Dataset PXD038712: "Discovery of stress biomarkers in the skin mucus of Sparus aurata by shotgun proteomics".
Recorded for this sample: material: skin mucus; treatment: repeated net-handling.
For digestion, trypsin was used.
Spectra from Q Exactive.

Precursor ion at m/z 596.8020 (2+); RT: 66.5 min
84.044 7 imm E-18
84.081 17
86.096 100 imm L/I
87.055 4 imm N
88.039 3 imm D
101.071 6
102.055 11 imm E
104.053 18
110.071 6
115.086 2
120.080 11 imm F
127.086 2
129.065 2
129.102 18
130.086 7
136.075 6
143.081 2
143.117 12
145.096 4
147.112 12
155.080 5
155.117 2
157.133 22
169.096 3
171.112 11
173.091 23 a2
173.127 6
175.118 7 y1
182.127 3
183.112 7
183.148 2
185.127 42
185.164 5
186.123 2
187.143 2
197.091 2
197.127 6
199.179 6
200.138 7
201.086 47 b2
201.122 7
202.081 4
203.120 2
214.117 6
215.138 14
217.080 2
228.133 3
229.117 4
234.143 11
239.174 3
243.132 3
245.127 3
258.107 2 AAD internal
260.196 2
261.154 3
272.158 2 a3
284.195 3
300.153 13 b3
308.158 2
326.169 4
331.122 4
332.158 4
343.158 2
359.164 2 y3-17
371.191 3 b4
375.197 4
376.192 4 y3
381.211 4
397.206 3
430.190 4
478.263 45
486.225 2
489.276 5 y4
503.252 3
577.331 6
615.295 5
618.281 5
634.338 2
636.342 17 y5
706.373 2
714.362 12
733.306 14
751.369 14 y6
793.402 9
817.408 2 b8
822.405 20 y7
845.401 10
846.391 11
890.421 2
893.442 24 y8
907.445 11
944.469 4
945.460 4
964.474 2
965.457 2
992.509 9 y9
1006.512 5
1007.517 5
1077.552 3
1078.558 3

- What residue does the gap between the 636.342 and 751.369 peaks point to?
  The peaks are 115.027 apart, matching aspartate (D) with residue mass 115.027.

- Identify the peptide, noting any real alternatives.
  AEVAADFINSR (confidence 0.99)
Another precursor seems to contribute: IAVNSEVPFSK, charge 2, m/z 595.83; its peaks: y1 147.11, b2 185.13, y2 234.14, b3 284.20, y3 381.21, y4 478.26, y5 577.33, y6 706.37, y7 793.40, y8 907.45, y9 1006.51, y10 1077.55